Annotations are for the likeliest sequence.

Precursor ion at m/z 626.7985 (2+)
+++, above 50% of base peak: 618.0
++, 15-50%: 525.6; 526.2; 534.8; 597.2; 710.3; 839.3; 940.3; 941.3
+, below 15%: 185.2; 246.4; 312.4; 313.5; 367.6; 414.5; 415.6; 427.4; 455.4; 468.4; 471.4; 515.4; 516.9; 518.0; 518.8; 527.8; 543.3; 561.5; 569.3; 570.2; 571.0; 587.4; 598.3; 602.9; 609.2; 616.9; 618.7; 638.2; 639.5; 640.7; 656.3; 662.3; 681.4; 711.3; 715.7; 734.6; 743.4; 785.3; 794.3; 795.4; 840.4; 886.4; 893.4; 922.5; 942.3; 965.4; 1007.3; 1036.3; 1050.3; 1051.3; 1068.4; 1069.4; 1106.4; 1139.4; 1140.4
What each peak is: 468.4 y4, 597.2 y5, 710.3 y6, 839.3 y7, 940.3 y8, 1068.4 y9, 534.8 y9(2+), 1139.4 y10, 185.2 b2, 543.3 b5, 656.3 b6, 785.3 b7, 886.4 b8, 1106.4 b10, 922.5 y8-18, 1051.3 y9-17, 561.5 y10-18(2+), 526.2 b5-17, 638.2 b6-18, 618.0 precursor-18(2+), 598.3 y5 13C, 711.3 y6 13C, 840.4 y7 13C, 941.3 y8 13C, 1069.4 y9 13C, 1140.4 y10 13C
Peptide: IAQTEIETC(+45.99)AK (99%)
Mods: methylthio (MMTS) blocking on C9
Theoretical neutral mass: 1251.5839 Da
Intensity explained: 68%
Measured neutral mass: 1251.582 Da

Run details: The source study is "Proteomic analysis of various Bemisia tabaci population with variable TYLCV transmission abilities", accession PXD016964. The sample material stems from Bemisia tabaci. Sample details: material: whole adult insects; medium: cotton seedlings. Digestion protease: trypsin. Instrument | LTQ Orbitrap Velos. Fragment m/z values are accurate only to about 0.5.